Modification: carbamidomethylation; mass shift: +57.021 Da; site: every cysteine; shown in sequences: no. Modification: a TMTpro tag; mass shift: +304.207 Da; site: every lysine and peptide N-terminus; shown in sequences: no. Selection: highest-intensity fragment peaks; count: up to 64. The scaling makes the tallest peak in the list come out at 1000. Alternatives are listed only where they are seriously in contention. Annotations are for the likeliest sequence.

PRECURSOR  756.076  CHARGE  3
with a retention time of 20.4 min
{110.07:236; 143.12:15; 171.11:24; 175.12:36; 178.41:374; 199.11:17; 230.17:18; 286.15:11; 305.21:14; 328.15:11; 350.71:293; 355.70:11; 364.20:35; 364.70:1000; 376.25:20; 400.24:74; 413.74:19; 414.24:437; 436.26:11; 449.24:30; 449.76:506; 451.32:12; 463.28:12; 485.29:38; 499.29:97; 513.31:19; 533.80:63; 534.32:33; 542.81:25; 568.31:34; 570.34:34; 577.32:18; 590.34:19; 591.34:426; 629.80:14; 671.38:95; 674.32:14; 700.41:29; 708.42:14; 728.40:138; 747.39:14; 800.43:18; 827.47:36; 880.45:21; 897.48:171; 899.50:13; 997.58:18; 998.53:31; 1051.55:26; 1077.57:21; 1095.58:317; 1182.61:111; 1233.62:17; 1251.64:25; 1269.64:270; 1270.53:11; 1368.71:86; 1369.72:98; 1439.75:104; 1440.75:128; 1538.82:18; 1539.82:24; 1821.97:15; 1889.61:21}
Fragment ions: 175.12 y1 +R | 513.31 y4 +PLQ | 570.34 y5 +G | 671.38 y6 +T | 800.43 y7 +E | 897.48 y8 +P | 449.24 y8 2+ | 998.53 y9 +T | 1095.58 y10 +P | 1182.61 y11 +S | 1269.64 y12 +S | 1368.71 y13 +V | 1439.75 y14 +A | 1538.82 y15 +V | 376.25 b1 +A | 463.28 b2 +S | 534.32 b3 +A | 591.34 b4 +G | 728.40 b5 +H | 364.70 b5 2+ | 827.47 b6 +V | 414.24 b6 2+ | 449.76 b7 2+ +A | 997.58 b8 +V | 499.29 b8 2+ | 542.81 b9 2+ +S | 286.15 y2-NH3 | 880.45 y8-NH3 | 1077.57 y10-H2O | 1251.64 y12-H2O | 355.70 b5-H2O 2+ | 533.80 b9-H2O 2+ | 577.32 b10-H2O 2+ | 700.41 a5 | 143.12 VA-CO internal | 171.11 VA internal | 199.11 PT internal | 328.15 TPE internal | 110.07 imm H | 305.21 cleaved tag | 1369.72 y13 M+1 | 1440.75 y14 M+1 | 1539.82 y15 M+1
Best match: ASAGHVAVSSPTPETGPLQR
Match probability: 0.99
Modified residues: only the fixed ones
Monoisotopic mass: 2265.2038 Da
Explained intensity: 82%
Bonds covered: 17 of 19
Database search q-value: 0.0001
Neutral mass: 2265.206 Da

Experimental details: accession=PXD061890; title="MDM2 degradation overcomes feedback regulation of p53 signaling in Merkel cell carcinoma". Sampled organism(s): Homo sapiens. Digestion of the proteins employed trypsin. Precursors were fragmented using HCD; instrument: Orbitrap Fusion Lumos.